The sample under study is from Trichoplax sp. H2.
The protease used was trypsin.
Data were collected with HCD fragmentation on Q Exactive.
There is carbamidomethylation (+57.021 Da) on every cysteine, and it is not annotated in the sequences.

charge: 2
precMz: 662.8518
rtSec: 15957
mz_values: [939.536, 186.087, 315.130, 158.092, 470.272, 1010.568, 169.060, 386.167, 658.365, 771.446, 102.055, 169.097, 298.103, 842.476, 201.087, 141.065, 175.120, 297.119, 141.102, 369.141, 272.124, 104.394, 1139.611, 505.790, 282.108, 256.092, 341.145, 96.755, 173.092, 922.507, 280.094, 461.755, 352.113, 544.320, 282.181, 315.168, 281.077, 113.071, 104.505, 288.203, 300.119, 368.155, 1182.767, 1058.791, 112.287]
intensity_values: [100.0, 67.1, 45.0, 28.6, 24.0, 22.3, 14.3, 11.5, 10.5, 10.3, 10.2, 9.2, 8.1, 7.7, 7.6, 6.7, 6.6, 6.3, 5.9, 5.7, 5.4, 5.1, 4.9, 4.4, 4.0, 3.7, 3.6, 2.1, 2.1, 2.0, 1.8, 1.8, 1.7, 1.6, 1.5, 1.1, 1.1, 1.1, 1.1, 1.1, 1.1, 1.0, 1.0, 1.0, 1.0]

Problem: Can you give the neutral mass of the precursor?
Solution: Computed: 1323.689 Da. Method: (m/z − 1.00728) × 2.

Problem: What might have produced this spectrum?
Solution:
- NAEAPAINQQLR: very high

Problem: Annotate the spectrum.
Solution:
- 175.120: y1
- 288.203: y2
- 544.320: y4
- 658.365: y5
- 771.446: y6
- 842.476: y7
- 939.536: y8
- 470.272: y8(2+)
- 1010.568: y9
- 505.790: y9(2+)
- 1139.611: y10
- 186.087: b2
- 315.130: b3
- 386.167: b4
- 922.507: y8-NH3
- 461.755: y8-NH3(2+)
- 169.060: b2-NH3
- 297.119: b3-H2O
- 298.103: b3-NH3
- 368.155: b4-H2O
- 369.141: b4-NH3
- 158.092: a2
- 141.102: int AP-CO
- 169.097: int AP
- 173.092: int AE-CO
- 201.087: int AE
- 272.124: int AEA
- 282.181: int PAI
- 102.055: Imm-E

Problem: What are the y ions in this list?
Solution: y1, y2, y4, y5, y6, y7, y8, y9 and y10.

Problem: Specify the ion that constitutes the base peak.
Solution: The peak at m/z 939.536 belongs to y8, i.e. the last 8 residues (PAINQQLR), charge 1+.